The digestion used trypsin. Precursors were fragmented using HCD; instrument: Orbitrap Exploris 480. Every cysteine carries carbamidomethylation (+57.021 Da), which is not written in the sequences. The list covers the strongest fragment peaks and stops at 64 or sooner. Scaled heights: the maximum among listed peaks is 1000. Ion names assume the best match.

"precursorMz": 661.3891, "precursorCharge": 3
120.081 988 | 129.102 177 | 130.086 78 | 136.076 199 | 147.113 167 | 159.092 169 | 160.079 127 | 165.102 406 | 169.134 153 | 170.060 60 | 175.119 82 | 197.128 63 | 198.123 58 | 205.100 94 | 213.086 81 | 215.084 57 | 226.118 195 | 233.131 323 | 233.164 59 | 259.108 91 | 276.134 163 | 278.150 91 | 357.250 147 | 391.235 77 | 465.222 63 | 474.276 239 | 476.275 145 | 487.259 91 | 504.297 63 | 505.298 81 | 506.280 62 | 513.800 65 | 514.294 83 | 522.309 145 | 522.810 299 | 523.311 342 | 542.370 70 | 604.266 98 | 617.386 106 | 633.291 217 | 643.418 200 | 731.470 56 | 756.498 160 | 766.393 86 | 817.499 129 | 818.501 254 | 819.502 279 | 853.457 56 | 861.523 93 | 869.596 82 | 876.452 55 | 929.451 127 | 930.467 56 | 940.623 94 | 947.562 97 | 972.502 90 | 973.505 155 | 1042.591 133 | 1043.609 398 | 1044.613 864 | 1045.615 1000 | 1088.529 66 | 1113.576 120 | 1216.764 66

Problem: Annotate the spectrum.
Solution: 147.113 y1, 357.250 y3, 542.370 y5, 643.418 y6, 756.498 y7, 869.596 y8, 940.623 y9, 1216.764 y11, 861.523 y16^2+, 766.393 b7, 929.451 b8, 465.222 b8^2+, 1113.576 b10, 129.102 y1-H2O, 130.086 y1-NH3, 197.128 b2-CH4SO, 853.457 b16-NH3^2+, 233.131 a2, 136.076 imm(Y)

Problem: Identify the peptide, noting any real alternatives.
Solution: M(ox)IPSHAIYLALLTGKPIK (prob. 0.99)

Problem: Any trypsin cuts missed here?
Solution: No.

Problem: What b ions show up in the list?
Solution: b7, b8 and b10.

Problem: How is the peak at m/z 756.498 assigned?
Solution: The ion at m/z 756.498 is y7, corresponding to the last 7 residues (LTGKPIK), charge 1+.

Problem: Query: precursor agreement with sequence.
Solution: The expected m/z is 661.3884, making the error +1.0 ppm.